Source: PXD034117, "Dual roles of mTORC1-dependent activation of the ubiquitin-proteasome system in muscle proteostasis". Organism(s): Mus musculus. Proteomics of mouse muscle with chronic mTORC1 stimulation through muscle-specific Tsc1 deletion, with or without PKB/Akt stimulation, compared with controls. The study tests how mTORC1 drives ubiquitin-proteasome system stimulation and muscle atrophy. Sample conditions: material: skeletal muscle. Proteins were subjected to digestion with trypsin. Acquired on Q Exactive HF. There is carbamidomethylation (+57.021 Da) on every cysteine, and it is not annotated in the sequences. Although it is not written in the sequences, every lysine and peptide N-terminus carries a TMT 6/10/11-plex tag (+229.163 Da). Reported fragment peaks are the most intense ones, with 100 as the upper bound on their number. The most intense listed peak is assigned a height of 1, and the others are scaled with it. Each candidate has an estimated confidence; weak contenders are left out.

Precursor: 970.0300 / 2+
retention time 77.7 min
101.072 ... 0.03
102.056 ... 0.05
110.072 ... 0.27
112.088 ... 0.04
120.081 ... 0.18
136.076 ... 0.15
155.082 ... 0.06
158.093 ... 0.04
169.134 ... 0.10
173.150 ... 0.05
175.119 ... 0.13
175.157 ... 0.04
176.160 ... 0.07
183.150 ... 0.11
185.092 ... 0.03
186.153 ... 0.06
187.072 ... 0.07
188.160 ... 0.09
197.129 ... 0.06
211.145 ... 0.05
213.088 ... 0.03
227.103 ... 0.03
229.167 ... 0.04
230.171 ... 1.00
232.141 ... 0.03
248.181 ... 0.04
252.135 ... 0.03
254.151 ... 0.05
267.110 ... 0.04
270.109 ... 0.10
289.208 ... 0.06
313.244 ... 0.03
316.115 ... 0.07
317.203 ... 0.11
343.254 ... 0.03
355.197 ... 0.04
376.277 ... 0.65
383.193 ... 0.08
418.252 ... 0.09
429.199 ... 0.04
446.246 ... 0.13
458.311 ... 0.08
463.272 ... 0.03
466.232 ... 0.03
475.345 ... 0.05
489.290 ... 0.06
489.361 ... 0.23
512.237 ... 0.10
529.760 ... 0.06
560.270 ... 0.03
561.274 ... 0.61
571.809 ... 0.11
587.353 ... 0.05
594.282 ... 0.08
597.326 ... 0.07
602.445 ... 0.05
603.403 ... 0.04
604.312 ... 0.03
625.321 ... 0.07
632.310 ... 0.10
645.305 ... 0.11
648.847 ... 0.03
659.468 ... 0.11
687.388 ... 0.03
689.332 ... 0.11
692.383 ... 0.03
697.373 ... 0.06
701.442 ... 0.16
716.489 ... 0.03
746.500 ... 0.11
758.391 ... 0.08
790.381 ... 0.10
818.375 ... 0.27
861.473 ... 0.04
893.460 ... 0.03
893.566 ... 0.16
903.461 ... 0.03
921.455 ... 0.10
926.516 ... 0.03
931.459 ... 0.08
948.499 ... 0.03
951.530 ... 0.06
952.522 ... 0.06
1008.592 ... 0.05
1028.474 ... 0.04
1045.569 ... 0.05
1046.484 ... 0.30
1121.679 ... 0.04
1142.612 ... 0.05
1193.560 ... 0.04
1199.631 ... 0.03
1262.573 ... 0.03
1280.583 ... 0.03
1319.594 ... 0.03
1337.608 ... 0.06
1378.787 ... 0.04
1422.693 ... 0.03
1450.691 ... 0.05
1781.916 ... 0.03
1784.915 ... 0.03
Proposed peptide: SEDAGELDFSGLLK
Confidence in the match: very strong, 99%
Modifications: only the fixed ones; Calculated mass: 1938.0352 Da; Backbone bonds with an ion: 13 of 13; Order not fixed by the main ion series: none
Interpreted peaks: 230.17 -> whole tag, 376.28 -> y1, 561.27 -> b3, 1046.48 -> b8, 818.38 -> b6, 489.36 -> y2, 120.08 -> imm. F, 893.57 -> y6, 446.25 -> b2, 317.20 -> b1, 746.50 -> y5, 659.47 -> y4, 689.33 -> b5, 632.31 -> b4, 790.38 -> a6, 418.25 -> a2, 931.46 -> b7, 187.07 -> internal-DA, 316.12 -> internal-EDA, 289.21 -> a1, 1337.61 -> b11, 602.45 -> y3, 1008.59 -> y7, 102.06 -> imm. E, 1450.69 -> b12, 1193.56 -> b9, 1378.79 -> y11, 1028.47 -> b8-18, 1121.68 -> y8, 1319.59 -> b11-18, 903.46 -> a7, 1262.57 -> b10-18, 1280.58 -> b10, 1422.69 -> a12, 604.31 -> a4